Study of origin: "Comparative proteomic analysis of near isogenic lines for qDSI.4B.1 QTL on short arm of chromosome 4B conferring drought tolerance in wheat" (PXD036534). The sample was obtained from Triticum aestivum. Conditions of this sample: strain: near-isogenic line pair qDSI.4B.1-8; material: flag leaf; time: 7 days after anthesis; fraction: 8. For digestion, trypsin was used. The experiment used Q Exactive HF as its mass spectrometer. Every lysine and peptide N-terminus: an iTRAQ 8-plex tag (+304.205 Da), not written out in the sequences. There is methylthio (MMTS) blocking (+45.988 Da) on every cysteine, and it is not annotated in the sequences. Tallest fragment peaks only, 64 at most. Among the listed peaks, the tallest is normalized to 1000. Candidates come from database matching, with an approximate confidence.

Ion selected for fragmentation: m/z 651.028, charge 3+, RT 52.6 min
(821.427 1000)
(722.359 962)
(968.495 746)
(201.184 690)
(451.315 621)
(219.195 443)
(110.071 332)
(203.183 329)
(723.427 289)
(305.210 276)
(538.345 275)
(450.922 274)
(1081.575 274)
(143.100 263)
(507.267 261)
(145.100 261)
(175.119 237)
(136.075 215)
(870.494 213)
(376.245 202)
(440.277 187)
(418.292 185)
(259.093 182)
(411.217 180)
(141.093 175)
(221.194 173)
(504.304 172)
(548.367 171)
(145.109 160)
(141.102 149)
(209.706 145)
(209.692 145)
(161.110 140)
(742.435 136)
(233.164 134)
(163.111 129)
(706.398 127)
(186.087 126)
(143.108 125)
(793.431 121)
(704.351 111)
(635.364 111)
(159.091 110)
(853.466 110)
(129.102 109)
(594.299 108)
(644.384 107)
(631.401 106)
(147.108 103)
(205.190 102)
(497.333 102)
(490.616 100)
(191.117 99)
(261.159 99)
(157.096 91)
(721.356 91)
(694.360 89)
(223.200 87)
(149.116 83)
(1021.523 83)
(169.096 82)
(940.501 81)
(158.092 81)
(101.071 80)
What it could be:
  SDSQVFLFANSK [confident, 99%]
Mods: only the fixed ones
Explained intensity: 43%
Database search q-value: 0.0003
Measured neutral mass: 1950.062 Da
Peak identities: 101.071 [imm. Q], 305.210 [intact tag], 451.315 [y1], 507.267 [b2], 538.345 [y2], 594.299 [b3], 635.364 [y3-NH3], 694.360 [a4], 704.351 [b4-H2O], 706.398 [y4-NH3], 722.359 [b4], 723.427 [y4], 793.431 [a5], 821.427 [b5], 853.466 [y5-NH3], 870.494 [y5], 940.501 [a6], 968.495 [b6], 1081.575 [b7]